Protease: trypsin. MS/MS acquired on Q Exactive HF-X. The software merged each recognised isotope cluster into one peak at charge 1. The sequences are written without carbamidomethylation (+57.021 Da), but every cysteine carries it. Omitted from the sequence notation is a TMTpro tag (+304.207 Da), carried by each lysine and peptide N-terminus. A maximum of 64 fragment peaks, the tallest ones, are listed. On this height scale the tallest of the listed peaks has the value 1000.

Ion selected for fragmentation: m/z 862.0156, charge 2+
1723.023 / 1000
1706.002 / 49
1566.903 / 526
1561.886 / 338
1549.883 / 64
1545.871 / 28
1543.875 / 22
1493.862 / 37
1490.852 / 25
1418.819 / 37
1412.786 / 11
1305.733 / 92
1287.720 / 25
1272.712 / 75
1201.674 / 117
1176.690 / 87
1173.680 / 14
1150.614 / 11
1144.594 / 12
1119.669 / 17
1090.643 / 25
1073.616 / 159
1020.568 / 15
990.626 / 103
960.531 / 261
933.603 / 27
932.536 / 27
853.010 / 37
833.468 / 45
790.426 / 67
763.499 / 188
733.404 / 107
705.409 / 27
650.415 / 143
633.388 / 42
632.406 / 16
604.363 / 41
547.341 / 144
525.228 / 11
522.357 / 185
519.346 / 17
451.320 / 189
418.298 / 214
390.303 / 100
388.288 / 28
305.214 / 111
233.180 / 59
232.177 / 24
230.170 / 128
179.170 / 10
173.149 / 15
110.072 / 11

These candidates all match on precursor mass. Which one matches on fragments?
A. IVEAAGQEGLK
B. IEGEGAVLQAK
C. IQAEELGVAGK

Selected: B, IEGEGAVLQAK. b and y ions that find a matching peak: 4 for A, 18 for B and 4 for C.

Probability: 0.99
Fragment matches: [(305.214, "intact tag"), (390.303, "a1"), (418.298, "b1"), (451.320, "y1"), (519.346, "a2"), (522.357, "y2"), (547.341, "b2"), (604.363, "b3"), (632.406, "y3-H2O"), (633.388, "y3-NH3"), (650.415, "y3"), (705.409, "a4"), (733.404, "b4"), (763.499, "y4"), (790.426, "b5"), (853.010, "prec-H2O++"), (932.536, "a7"), (933.603, "y6"), (960.531, "b7"), (990.626, "y7"), (1073.616, "b8"), (1119.669, "y8"), (1173.680, "a9"), (1176.690, "y9"), (1201.674, "b9"), (1272.712, "b10"), (1287.720, "y10-H2O"), (1305.733, "y10"), (1723.023, "prec")]